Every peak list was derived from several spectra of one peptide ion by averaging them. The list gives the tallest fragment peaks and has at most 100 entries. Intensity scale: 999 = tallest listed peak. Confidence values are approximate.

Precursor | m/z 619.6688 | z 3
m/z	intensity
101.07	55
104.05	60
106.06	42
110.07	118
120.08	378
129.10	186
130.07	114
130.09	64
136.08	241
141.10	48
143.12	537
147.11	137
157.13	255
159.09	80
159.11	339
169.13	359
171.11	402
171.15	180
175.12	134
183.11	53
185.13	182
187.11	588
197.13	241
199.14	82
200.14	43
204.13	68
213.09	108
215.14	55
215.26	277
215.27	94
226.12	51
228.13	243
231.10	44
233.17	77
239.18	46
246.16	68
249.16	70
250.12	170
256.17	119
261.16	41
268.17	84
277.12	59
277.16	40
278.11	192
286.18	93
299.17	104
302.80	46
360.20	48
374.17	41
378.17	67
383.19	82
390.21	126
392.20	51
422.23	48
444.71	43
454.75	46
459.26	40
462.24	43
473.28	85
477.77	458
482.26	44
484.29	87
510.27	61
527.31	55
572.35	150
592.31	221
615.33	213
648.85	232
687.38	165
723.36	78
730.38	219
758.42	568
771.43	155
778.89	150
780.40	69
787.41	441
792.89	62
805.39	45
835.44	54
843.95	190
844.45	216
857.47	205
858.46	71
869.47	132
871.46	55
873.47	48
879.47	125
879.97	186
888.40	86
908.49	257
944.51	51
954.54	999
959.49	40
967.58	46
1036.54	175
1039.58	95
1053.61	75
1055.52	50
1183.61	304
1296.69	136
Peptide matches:
1. VAINYLFQHRPQWGK: 0.99
Bonds covered: 13 of 14
Labelled peaks: 147.11 = y1 +K; 204.13 = y2 +G; 390.21 = y3 +W; 615.33 = y5 +PQ; 771.43 = y6 +R; 908.49 = y7 +H; 454.75 = y7++; 1036.54 = y8 +Q; 1183.61 = y9 +F; 592.31 = y9++; 1296.69 = y10 +L; 648.85 = y10++; 730.38 = y11++ +Y; 787.41 = y12++ +N; 843.95 = y13++ +I; 879.47 = y14++ +A; 171.11 = b2 +VA; 129.10 = y1-H2O; 130.09 = y1-NH3; 187.11 = y2-NH3; 510.27 = y8-NH3++; 778.89 = y12-NH3++; 835.44 = y13-NH3++; 143.12 = a2; 299.17 = internal AIN; 422.23 = internal QHR; 462.24 = internal AINY; 101.07 = imm(Q); 110.07 = imm(H); 120.08 = imm(F); 136.08 = imm(Y); 159.09 = imm(W); 844.45 = y13++ 13C; 879.97 = y14++ 13C

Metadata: Sample origin: Escherichia coli. The fragmentation method was HCD.